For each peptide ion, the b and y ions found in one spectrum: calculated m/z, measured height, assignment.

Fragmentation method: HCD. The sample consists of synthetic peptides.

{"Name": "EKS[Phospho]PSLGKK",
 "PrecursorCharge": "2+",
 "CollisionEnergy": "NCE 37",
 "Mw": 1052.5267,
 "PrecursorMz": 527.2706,
 "peaks": [[147.113, 1.00, "y1"], [258.145, 0.30, "b2"], [275.208, 0.21, "y2"], [332.229, 0.23, "y3"], [445.313, 0.22, "y4"], [532.345, 0.18, "y5"], [629.398, 0.88, "y6"], [796.396, 0.12, "y7"]]}

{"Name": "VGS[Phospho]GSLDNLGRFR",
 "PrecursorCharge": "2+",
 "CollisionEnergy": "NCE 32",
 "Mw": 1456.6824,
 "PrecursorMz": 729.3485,
 "peaks": [[157.097, 0.04, "b2"], [175.119, 0.25, "y1"], [322.187, 0.14, "y2"], [381.722, 1.00, "y6²⁺"], [439.236, 0.13, "y7²⁺"], [495.778, 0.11, "y8²⁺"], [535.310, 0.08, "y4"], [539.294, 0.08, "y9²⁺"], [567.804, 0.80, "y10²⁺"], [648.394, 0.05, "y5"], [651.304, 0.06, "y11²⁺"], [696.260, 0.03, "b7"], [762.437, 0.42, "y6"], [877.464, 0.07, "y7"]]}

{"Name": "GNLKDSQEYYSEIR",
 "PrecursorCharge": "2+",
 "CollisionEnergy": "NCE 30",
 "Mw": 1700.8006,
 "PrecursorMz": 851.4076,
 "peaks": [[172.072, 0.52, "b2"], [175.119, 0.21, "y1"], [285.156, 0.17, "b3"], [288.203, 0.16, "y2"], [413.251, 0.03, "b4"], [417.246, 0.07, "y3"], [504.278, 0.22, "y4"], [528.278, 0.24, "b5"], [615.310, 0.08, "b6"], [667.341, 0.25, "y5"], [709.333, 0.46, "y11²⁺"], [743.368, 0.05, "b7"], [765.875, 0.19, "y12²⁺"], [822.897, 0.02, "y13²⁺"], [830.404, 0.33, "y6"], [872.411, 0.04, "b8"], [959.447, 0.30, "y7"], [1035.474, 0.03, "b9"], [1087.505, 0.21, "y8"], [1174.537, 0.55, "y9"], [1198.537, 0.02, "b10"], [1289.564, 1.00, "y10"], [1414.612, 0.03, "b12"], [1417.659, 0.20, "y11"], [1527.696, 0.01, "b13"]]}

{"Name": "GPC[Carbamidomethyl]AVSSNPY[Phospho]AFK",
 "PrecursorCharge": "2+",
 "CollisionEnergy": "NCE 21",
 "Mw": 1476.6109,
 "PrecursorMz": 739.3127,
 "peaks": [[147.113, 0.07, "y1"], [155.081, 0.02, "b2"], [294.181, 0.06, "y2"], [315.112, 0.17, "b3"], [365.218, 0.03, "y3"], [386.149, 0.27, "b4"], [485.218, 0.62, "b5"], [572.250, 0.14, "b6"], [608.248, 0.02, "y4"], [659.282, 0.07, "b7"], [662.276, 0.11, "y11²⁺"], [705.301, 0.33, "y5"], [710.802, 0.07, "y12²⁺"], [773.325, 0.10, "b8"], [819.344, 0.18, "y6"], [906.376, 0.26, "y7"], [993.408, 1.00, "y8"], [1092.476, 0.36, "y9"], [1113.407, 0.02, "b10"], [1163.513, 0.24, "y10"], [1184.444, 0.02, "b11"], [1323.544, 0.06, "y11"], [1331.513, 0.07, "b12"]]}

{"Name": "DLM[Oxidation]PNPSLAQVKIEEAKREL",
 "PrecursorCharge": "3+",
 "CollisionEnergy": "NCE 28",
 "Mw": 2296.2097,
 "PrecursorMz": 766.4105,
 "peaks": [[229.118, 0.09, "b2"], [376.154, 0.19, "b3"], [437.735, 0.01, "y7²⁺"], [707.407, 0.02, "y12²⁺"], [745.420, 0.11, "y6"], [763.949, 0.01, "y13²⁺"], [855.991, 0.38, "y15²⁺"], [874.463, 0.03, "y7"], [913.013, 0.06, "y16²⁺"], [961.539, 1.00, "y17²⁺"], [987.547, 0.03, "y8"], [1035.057, 0.03, "y18²⁺"], [1115.642, 0.03, "y9"], [1413.806, 0.01, "y12"]]}

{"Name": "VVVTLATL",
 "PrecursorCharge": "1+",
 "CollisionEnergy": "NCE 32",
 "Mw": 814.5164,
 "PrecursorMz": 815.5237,
 "peaks": [[199.144, 1.00, "b2"], [233.150, 0.22, "y2"], [298.213, 0.48, "b3"], [304.187, 0.09, "y3"], [399.260, 0.79, "b4"], [512.344, 0.20, "b5"], [518.318, 0.04, "y5"], [583.381, 0.17, "b6"], [684.429, 0.09, "b7"]]}

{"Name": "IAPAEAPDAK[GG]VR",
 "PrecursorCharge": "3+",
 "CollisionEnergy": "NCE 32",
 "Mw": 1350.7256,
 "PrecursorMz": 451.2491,
 "peaks": [[175.119, 0.16, "y1"], [185.128, 0.24, "b2"], [258.666, 0.02, "y3²⁺"], [274.187, 0.33, "y2"], [294.185, 0.08, "y4²⁺"], [353.218, 0.02, "b4"], [400.225, 0.32, "y6²⁺"], [435.743, 0.04, "y7²⁺"], [482.261, 0.03, "b5"], [516.325, 0.22, "y3"], [535.783, 0.02, "y9²⁺"], [584.309, 0.09, "y10²⁺"], [587.362, 0.47, "y4"], [619.828, 0.02, "y11²⁺"], [702.389, 0.34, "y5"], [799.442, 1.00, "y6"], [870.479, 0.30, "y7"], [999.522, 0.28, "y8"], [1070.559, 0.22, "y9"]]}

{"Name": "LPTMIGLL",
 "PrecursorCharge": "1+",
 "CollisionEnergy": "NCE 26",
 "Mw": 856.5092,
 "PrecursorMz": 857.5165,
 "peaks": [[211.144, 0.05, "b2"], [245.186, 0.02, "y2"], [302.207, 0.03, "y3"], [312.192, 0.15, "b3"], [415.292, 0.05, "y4"], [443.232, 1.00, "b4"], [546.332, 0.09, "y5"], [556.316, 0.94, "b5"], [613.338, 0.82, "b6"], [647.380, 0.03, "y6"], [726.422, 0.89, "b7"], [744.432, 0.21, "y7"]]}

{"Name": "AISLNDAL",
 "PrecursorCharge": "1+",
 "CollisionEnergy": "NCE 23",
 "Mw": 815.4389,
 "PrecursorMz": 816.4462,
 "peaks": [[185.128, 0.05, "b2"], [203.139, 0.03, "y2"], [272.160, 0.21, "b3"], [385.245, 0.17, "b4"], [432.209, 0.48, "y4"], [499.287, 0.41, "b5"], [545.293, 0.34, "y5"], [614.314, 0.92, "b6"], [632.325, 0.76, "y6"], [685.352, 1.00, "b7"], [745.409, 0.02, "y7"]]}